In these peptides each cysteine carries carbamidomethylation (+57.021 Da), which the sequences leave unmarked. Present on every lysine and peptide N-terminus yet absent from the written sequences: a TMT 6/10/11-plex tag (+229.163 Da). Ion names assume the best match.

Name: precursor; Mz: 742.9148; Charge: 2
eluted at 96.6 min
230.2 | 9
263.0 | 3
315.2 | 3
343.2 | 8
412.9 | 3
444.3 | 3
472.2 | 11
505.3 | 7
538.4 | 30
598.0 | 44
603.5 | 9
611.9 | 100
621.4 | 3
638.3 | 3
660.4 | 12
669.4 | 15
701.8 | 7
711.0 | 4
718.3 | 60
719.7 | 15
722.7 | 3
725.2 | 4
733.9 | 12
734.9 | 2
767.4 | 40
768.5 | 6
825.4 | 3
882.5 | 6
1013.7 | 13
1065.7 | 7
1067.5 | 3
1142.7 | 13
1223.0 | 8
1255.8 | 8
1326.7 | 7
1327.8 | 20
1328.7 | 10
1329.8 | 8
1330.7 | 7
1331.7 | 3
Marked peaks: 263.0 [y2 +PF] | 767.4 [y4 +KF] | 882.5 [y5 +D] | 1013.7 [y6 +M] | 1142.7 [y7 +E] | 343.2 [b1 +L] | 472.2 [b2 +E] | 603.5 [b3 +M] | 718.3 [b4 +D] | 538.4 [b5 2+ +K] | 1223.0 [b6 +F] | 611.9 [b6 2+] | 660.4 [b7 2+ +P] | 315.2 [a1] | 444.3 [a2] | 733.9 [p-H2O 2+] | 768.5 [y4 M+1]
Leading candidate: LEMDKFPF
Match confidence: 0.99
Modified residues: only the fixed ones | Calculated mass: 1483.8151 Da | Protein match: Alkaline phosphatase, tissue-nonspecific isozyme (ALPL, P05186) | Position in protein: 87-94 | Termini: one end was not made by the enzyme

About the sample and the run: The sample is from Homo sapiens. Sample details: material: bronchoalveolar lavage fluid supernatant; mixed groups: active TB pretreatment and end of treatment in one TMT set; extract: albumin and IgG depleted, C18 StageTip fractionated peptides; fraction: fraction 7. The peptides come from proteins digested with trypsin. Instrument: Orbitrap Fusion Lumos (fragmentation by CID). Low-resolution MS/MS; allow 0.5 m/z on fragment masses.